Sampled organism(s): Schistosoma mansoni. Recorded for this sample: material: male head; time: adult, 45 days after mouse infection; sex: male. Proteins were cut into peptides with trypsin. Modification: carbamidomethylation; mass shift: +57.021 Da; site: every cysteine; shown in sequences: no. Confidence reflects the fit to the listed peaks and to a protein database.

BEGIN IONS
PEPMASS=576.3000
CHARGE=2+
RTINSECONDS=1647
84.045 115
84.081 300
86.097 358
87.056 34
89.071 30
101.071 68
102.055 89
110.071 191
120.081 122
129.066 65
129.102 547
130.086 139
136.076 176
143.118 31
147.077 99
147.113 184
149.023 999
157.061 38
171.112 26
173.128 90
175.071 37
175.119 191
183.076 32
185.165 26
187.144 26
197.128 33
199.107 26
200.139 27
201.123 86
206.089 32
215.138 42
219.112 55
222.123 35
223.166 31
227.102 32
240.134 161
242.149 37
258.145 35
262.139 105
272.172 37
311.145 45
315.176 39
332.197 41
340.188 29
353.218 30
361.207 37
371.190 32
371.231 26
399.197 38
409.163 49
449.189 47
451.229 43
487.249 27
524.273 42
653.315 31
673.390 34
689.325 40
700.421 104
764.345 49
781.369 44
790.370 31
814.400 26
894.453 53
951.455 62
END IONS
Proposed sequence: EKIQEYVDK 99%
Precursor mass error: -1.4 ppm | Intensity explained: 45% | Bonds covered: 7 of 8 | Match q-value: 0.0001 | Species: Schistosoma mansoni | Precursor neutral mass: 1150.585 Da
Assigned peaks:
84.05  imm. E-H2O
84.08  imm. K-NH3
86.10  imm. L/I
101.07  imm. Q
102.06  a1
129.10  y1-H2O
130.09  y1-NH3
136.08  imm. Y
147.11  y1
240.13  b2-H2O
258.15  b2
262.14  y2
353.22  b3-H2O
361.21  y3
371.19  int IQE
371.23  b3
524.27  y4
653.32  y5
764.35  y6-NH3
781.37  y6
894.45  y7